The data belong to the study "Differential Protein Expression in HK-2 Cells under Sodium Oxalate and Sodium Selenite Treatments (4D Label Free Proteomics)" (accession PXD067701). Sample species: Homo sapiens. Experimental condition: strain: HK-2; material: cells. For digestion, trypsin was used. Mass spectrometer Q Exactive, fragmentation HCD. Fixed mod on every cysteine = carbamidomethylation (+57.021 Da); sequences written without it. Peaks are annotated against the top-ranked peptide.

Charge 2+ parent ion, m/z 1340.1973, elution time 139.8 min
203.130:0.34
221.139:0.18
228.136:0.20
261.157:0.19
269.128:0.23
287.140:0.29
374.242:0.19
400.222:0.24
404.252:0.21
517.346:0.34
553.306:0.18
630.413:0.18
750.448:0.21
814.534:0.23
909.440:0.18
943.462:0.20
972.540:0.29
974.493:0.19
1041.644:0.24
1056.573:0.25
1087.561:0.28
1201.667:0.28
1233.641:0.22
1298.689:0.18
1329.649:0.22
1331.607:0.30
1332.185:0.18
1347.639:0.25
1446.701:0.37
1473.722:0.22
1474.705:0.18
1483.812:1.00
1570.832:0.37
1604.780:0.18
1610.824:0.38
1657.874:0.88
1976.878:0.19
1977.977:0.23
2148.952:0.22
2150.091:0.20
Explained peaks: 261.157 -> y_2, 374.242 -> y_3, 1233.641 -> y_11, 972.540 -> b_9, 1087.561 -> b_10, 1347.639 -> b_12, 1446.701 -> b_13, 1604.780 -> b_15, 974.493 -> b_18(2+), 1329.649 -> b_12-H2O, 909.440 -> b_17-NH3(2+)
What it could be:
1. RLFAQLAGDDMEVSATELMNILNK (fairly high)
Modifications: none
Formula: C115H191N31O38S2
Error: +14.7 ppm
Cleavages seen: 8 of 23
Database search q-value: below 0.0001
Measured neutral mass: 2678.380 Da